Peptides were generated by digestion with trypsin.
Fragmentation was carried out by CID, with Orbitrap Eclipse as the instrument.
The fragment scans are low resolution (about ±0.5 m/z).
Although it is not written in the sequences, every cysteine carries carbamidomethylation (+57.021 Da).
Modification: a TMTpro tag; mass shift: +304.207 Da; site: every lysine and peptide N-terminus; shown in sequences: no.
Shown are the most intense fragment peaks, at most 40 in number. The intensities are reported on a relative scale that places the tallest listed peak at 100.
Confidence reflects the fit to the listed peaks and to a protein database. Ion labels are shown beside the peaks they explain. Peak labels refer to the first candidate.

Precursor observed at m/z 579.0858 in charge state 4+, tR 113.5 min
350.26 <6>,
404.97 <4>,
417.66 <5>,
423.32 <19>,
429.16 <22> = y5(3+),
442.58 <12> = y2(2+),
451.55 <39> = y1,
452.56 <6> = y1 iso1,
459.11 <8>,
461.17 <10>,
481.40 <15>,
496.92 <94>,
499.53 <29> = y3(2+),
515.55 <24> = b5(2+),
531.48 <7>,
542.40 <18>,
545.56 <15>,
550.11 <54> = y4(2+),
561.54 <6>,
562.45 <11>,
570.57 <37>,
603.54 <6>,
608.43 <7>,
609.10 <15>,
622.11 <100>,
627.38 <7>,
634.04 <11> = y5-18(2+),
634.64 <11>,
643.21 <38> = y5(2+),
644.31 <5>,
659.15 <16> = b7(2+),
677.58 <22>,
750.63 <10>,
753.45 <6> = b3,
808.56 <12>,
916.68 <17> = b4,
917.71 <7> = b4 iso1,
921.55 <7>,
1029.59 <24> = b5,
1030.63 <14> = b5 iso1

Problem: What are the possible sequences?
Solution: WFDYLWTNKK (0.99)

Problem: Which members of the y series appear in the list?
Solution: y1, y2, y3, y4 and y5.

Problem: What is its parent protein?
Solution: Cyclic nucleotide-gated channel alpha-1 (Cnga1, P29974), residues 429 to 438; the same sequence is also encoded elsewhere (other genes: 1).

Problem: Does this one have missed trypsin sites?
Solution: 1, after K9.

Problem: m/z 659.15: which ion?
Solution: The signal at m/z 659.15 is annotated b7(2+): the first 7 residues (WFDYLWT), charge 2+.